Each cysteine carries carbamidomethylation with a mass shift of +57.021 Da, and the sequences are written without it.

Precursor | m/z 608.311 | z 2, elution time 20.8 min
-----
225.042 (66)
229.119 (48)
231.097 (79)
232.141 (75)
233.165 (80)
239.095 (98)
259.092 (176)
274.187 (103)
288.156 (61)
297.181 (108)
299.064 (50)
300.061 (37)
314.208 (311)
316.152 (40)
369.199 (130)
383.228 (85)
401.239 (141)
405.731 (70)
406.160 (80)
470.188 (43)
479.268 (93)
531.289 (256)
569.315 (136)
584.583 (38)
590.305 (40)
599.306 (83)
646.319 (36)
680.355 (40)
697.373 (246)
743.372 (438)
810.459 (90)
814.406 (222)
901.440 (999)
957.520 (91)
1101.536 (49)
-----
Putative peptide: EEFIQK[Lactyl]HGR [probable, 90%]
Mods: lactylation on K6 | Chemical formula: C53H82N16O17 | Intensity explained: 28% | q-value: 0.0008
Identified fragments:
m/z 231.097: a(2)
m/z 232.141: y(2)
m/z 259.092: b(2)
m/z 369.199: y(3)
m/z 405.731: y(6)(2+)
m/z 406.160: b(3)
m/z 479.268: y(7)(2+)
m/z 569.315: y(4)
m/z 599.306: prec-18(2+)
m/z 697.373: y(5)
m/z 810.459: y(6)
m/z 957.520: y(7)

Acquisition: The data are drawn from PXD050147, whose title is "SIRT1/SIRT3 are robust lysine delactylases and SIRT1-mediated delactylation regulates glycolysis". organism=Homo sapiens. HepG2 cell lysates were digested in solution with trypsin. Peptides were enriched with pan anti-Kla or pan anti-Kac antibody beads in NETN buffer, eluted with 0.1% TFA, and analysed label-free on a Q Exactive HF. Sample conditions: strain: HepG2; material: cells; health: hepatoblastoma; genotype: wild type; extract: lysine lactylation peptide enrichment (pan anti-Kla). The sample was digested using trypsin. Precursors were fragmented using HCD; instrument: Q Exactive HF.